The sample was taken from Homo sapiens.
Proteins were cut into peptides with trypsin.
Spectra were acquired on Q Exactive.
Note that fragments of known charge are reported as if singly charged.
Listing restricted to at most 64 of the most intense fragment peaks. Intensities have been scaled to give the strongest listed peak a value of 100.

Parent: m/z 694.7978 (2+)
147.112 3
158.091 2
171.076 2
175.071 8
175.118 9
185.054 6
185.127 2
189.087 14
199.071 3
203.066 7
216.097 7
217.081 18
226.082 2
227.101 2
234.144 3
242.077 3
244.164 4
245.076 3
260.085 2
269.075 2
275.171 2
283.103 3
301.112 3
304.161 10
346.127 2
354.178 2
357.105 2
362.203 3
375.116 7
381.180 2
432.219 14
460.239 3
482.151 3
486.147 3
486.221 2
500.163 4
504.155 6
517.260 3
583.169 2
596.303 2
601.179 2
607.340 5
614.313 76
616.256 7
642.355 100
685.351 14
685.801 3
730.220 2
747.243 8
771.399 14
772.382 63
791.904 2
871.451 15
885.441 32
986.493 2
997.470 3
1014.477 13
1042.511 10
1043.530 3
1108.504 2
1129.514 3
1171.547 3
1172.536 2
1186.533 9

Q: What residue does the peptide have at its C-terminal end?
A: R (arginine).

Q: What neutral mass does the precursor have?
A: 1387.581 Da, the result of (m/z minus 1.00728) times 2.

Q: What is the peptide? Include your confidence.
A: DSGDENEPIQER
Chance of being right: 0.99

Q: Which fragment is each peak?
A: 158.09 -> y1-NH3, 175.07 -> a2, 175.12 -> y1, 185.05 -> b2-H2O, 203.07 -> b2, 217.08 -> int. DE-CO, 227.10 -> int. EP, 242.08 -> b3-H2O, 245.08 -> int. DE, 260.09 -> b3, 304.16 -> y2, 357.11 -> b4-H2O, 375.12 -> b4, 432.22 -> y3, 486.15 -> b5-H2O, 504.16 -> b5, 601.18 -> b6-NH3, 642.36 -> y5, 685.80 -> prec-H2O(2+), 730.22 -> b7-NH3, 747.24 -> b7, 771.40 -> y6, 885.44 -> y7, 997.47 -> y8-NH3, 1014.48 -> y8, 1129.51 -> y9, 1186.53 -> y10